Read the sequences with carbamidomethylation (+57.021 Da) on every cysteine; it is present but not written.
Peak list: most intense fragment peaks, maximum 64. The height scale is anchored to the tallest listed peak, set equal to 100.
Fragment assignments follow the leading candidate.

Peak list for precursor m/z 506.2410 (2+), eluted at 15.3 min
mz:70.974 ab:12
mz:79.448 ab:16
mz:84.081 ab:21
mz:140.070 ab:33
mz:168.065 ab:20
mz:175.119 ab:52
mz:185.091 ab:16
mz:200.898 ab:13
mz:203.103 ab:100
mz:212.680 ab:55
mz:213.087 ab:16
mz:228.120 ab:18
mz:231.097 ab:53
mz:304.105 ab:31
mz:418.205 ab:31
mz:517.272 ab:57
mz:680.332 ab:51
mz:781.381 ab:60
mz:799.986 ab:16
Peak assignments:
  175.119 y1 +R
  418.205 y3 +QD
  517.272 y4 +V
  680.332 y5 +Y
  781.381 y6 +T
  231.097 b2 +TE
  213.087 b2-H2O
  203.103 a2
Candidates:
  TETYVQDR (0.99)
Mods: none
Bond coverage: 5 of 7
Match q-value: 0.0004
Source protein: Filamin-A (FLNA, P21333)
Position in protein: 1305-1312

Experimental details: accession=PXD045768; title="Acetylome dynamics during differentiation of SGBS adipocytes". Species of origin: Homo sapiens. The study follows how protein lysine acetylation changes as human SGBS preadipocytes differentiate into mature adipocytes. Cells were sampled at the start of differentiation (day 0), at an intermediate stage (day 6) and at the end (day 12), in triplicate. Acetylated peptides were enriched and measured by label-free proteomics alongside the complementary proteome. The sample: strain: SGBS; material: differentiating adipocytes (cells); treatment: adipogenic differentiation; extract: acetyl-lysine immunoaffinity enriched peptides. Digest: trypsin. Source instrument: Q Exactive HF.